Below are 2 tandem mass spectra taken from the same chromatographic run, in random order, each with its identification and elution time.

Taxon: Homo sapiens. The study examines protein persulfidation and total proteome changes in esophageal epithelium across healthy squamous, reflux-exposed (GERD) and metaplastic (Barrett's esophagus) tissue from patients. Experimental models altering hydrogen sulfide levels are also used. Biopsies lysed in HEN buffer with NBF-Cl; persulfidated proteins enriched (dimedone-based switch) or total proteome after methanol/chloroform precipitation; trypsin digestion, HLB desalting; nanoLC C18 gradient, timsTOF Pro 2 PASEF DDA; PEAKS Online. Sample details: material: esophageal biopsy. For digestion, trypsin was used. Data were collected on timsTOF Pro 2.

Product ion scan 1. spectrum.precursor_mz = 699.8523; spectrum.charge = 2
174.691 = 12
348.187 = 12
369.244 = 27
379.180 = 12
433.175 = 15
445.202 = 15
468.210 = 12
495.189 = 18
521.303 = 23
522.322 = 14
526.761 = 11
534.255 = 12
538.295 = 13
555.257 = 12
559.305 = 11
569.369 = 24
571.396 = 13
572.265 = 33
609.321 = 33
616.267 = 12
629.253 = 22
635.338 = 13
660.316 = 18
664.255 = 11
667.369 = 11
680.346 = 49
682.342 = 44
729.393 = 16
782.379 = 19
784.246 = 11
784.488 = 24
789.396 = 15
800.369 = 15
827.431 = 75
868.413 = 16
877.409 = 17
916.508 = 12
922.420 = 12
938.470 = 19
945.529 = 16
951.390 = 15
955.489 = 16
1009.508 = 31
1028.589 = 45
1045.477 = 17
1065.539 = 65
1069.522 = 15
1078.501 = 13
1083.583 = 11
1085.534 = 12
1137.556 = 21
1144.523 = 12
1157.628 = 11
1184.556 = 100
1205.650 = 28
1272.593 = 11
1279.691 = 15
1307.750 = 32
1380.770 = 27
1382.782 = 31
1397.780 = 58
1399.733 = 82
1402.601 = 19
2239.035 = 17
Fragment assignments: [(526.76, "y9-NH3++"), (572.27, "b5+"), (609.32, "y5+"), (827.43, "y7+"), (877.41, "b8+"), (938.47, "y8-NH3+"), (955.49, "y8+"), (1069.52, "y9+"), (1137.56, "b10+"), (1184.56, "y10+")]
Leading candidate: TLN(+0.98)NQFASFIDK [95%]
Retention time: 85.7 min

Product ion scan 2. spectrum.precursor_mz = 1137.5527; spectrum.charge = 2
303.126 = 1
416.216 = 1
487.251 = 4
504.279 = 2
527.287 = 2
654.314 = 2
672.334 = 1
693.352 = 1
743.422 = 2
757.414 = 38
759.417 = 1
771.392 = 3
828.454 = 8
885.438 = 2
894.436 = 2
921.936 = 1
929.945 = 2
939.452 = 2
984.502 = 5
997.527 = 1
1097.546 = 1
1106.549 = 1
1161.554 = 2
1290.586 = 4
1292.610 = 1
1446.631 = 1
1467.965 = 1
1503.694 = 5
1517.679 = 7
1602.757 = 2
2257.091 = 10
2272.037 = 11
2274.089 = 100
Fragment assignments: [(303.13, "b3+"), (416.22, "b4+"), (487.25, "b5+"), (504.28, "y4+"), (654.31, "b7-H2O+"), (672.33, "b7+"), (757.41, "y7+"), (771.39, "b8+"), (828.45, "y8+"), (885.44, "b9+"), (894.44, "y17++"), (929.95, "y18++"), (984.50, "b10+"), (1097.55, "y11-CH4SO+"), (1161.55, "y11+"), (1290.59, "y12+"), (1446.63, "b14+"), (1503.69, "y14+"), (1517.68, "b15+"), (1602.76, "y15+"), (2274.09, "precursor+")]
Leading candidate: SSQLAGQVNVEM(+15.99)DAAPGVDLTR [99%]
Retention time: 72.4 min